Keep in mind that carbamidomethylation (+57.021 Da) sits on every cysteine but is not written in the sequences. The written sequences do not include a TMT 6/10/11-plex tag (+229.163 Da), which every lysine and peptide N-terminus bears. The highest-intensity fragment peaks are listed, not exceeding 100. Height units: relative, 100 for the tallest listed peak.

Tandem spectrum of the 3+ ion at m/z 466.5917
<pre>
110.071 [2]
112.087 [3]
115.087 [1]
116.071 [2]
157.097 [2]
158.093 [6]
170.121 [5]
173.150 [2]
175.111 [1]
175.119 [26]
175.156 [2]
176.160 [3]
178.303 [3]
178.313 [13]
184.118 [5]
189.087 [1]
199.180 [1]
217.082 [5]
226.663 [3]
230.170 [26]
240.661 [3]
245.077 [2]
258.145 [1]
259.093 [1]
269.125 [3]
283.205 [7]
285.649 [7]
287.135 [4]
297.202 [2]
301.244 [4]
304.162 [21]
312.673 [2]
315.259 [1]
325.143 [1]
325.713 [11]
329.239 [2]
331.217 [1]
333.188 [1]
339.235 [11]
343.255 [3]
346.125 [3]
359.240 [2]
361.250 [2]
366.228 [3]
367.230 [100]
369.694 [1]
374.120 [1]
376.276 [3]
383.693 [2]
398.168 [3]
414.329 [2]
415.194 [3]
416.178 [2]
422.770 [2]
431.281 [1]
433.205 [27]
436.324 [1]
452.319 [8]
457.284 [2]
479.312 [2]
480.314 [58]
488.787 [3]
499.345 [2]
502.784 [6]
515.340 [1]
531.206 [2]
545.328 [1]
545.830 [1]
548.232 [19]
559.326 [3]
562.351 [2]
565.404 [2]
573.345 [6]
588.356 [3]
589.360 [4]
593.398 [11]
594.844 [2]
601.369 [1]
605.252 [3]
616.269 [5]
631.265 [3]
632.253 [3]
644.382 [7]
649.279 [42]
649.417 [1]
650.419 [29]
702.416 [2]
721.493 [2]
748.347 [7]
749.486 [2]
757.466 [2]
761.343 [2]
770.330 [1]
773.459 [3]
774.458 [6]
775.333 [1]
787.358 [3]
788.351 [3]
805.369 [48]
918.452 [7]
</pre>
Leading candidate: HLLGVTDEER
Conf.: 99%
PTMs: only the fixed ones
Monoisotopic mass: 1396.7513 Da
Explained intensity: 76%
Cleavages seen: 9 of 9
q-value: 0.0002
Stretches of unproven order: none
Matched peaks:
110.07,Imm-H
112.09,Imm-R-NH3
157.10,int GV
158.09,y1-NH3+
175.12,y1+
184.12,b1++
189.09,int TD-CO
217.08,int TD
230.17,cleaved tag
240.66,b2++
245.08,int DE
258.15,int GVT
259.09,int EE
287.14,y2-NH3+
297.20,b3++
304.16,y2+
325.14,y5++
325.71,b4++
339.24,a1+
346.13,int TDE
367.23,b1+
374.12,int DEE
415.19,y3-H2O+
416.18,y3-NH3+
433.21,y3+
452.32,a2+
480.31,b2+
531.21,y4-NH3+
548.23,y4+
565.40,a3+
593.40,b3+
631.27,y5-H2O+
632.25,y5-NH3+
649.28,y5+
650.42,b4+
721.49,a5+
748.35,y6+
749.49,b5+
787.36,y7-H2O+
805.37,y7+
918.45,y8+

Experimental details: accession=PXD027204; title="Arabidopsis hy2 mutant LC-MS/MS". Source organism: Arabidopsis thaliana. The sample: strain: Col-4; material: seedlings; genotype: wild type; medium: half-strength Murashige and Skoog, 1% sucrose, agar; fraction: 5. Protease for the digest: trypsin. Recorded with HCD fragmentation (instrument: Orbitrap Fusion Lumos).